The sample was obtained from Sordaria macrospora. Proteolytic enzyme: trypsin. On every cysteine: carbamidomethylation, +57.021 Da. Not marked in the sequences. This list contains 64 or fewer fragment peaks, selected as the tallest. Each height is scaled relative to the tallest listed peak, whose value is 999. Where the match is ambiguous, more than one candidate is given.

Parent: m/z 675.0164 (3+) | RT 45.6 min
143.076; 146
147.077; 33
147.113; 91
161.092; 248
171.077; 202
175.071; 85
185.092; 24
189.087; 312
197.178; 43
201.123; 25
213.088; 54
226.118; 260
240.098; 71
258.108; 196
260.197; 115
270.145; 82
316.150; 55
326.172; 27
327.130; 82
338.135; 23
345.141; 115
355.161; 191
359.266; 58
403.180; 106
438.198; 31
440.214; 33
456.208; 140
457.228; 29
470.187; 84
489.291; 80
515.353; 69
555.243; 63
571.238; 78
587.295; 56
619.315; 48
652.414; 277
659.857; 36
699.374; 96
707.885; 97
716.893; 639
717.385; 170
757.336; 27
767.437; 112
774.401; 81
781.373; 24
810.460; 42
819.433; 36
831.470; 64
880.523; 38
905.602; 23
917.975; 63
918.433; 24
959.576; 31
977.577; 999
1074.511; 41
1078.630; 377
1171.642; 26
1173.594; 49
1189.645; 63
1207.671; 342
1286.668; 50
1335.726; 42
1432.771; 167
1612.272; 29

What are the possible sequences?
1) STSSLDPQETPIDHGVVLK (99%)

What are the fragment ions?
{"147.077": "internal-SS-CO", "147.113": "y1", "161.092": "a2", "171.077": "b2-H2O", "175.071": "internal-SS", "185.092": "internal-DP-CO", "189.087": "b2", "201.123": "internal-SL", "213.088": "internal-DP", "226.118": "internal-PQ", "258.108": "b3-H2O", "260.197": "y2", "316.150": "internal-SLD", "326.172": "internal-LDP", "345.141": "b4-H2O", "355.161": "internal-PQE", "359.266": "y3", "403.180": "internal-SSLD", "456.208": "internal-PQET", "470.187": "internal-DPQE", "489.291": "y9^2", "515.353": "y5", "619.315": "internal-PIDHGV", "652.414": "y6", "659.857": "y12-NH3^2", "707.885": "y13-H2O^2", "716.893": "y13^2", "767.437": "y7", "774.401": "y14^2", "880.523": "y8", "917.975": "y17^2", "959.576": "y9-H2O", "977.577": "y9", "1078.630": "y10", "1189.645": "y11-H2O", "1207.671": "y11", "1335.726": "y12", "1432.771": "y13"}

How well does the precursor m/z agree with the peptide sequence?
Calculated m/z 675.0163 implies an error of +0.2 ppm.

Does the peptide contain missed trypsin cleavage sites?
None were missed.